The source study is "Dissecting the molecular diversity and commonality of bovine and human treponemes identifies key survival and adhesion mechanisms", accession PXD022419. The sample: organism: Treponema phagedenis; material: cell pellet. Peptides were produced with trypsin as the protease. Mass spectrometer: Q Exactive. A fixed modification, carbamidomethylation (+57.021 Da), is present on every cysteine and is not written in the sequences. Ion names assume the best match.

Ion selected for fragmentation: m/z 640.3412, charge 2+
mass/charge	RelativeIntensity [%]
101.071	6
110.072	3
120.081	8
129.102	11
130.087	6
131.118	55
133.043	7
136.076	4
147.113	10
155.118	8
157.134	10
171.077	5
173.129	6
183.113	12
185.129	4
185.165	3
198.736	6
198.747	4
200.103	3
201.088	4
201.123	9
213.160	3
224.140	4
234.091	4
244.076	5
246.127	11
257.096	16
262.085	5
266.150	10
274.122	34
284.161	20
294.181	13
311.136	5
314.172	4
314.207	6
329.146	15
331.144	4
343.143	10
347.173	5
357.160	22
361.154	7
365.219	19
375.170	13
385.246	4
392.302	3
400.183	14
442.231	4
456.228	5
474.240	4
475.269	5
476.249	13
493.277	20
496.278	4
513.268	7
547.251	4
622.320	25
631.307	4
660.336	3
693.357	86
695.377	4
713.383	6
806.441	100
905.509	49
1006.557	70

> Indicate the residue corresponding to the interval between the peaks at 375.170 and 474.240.
The gap amounts to 99.070; the matching residue is valine (V) at residue mass 99.068.

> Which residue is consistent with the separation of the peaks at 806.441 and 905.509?
The spacing of 99.068 matches valine (V), whose residue mass is 99.068.

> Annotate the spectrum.
y1 +K at 147.113, y2 +F at 294.181, y3 +A at 365.219, y4 +Q at 493.277, y5 +E at 622.320, y6 +A at 693.357, y7 +I at 806.441, y8 +V at 905.509, y9 +T at 1006.557, b2 +LC at 274.122, b3 +T at 375.170, b4 +V at 474.240, y1-H2O at 129.102, y1-NH3 at 130.087, y4-H2O at 475.269, y4-NH3 at 476.249, b3-H2O at 357.160, b4-H2O at 456.228, a2 at 246.127, a3 at 347.173, int(IA-CO) at 157.134, int(TV-CO) at 173.129, int(TV-H2O) at 183.113, int(IA) at 185.129, int(VI-CO) at 185.165, int(QA) at 200.103, int(AE) at 201.088, int(TV) at 201.123, int(VI) at 213.160, int(CT-CO) at 234.091, int(CT-H2O) at 244.076, int(CT) at 262.085, int(AEQ-H2O) at 311.136, int(IAE) at 314.172, int(TVI) at 314.207, int(AEQ) at 329.146, int(CTV-H2O) at 343.143, int(CTV) at 361.154, int(TVIA) at 385.246, int(AEQA) at 400.183, int(IAEQ) at 442.231, Imm-Q at 101.071, Imm-F at 120.081, Imm-C(cam) at 133.043

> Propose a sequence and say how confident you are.
LCTVIAEQAFK
Certainty: secure
Other contenders: nothing close

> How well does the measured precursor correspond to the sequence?
The calculated m/z equals 640.3394; accordingly, the error equals +2.8 ppm.

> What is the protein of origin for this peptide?
Tetratricopeptide repeat protein (FUT82_07440, A0A0B7H114, Treponema phagedenis), residues 344 to 354.

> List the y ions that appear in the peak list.
y1, y2, y3, y4, y5, y6, y7, y8 and y9.

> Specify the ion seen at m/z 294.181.
m/z 294.181 = y2; the last 2 residues (FK), charge 1+.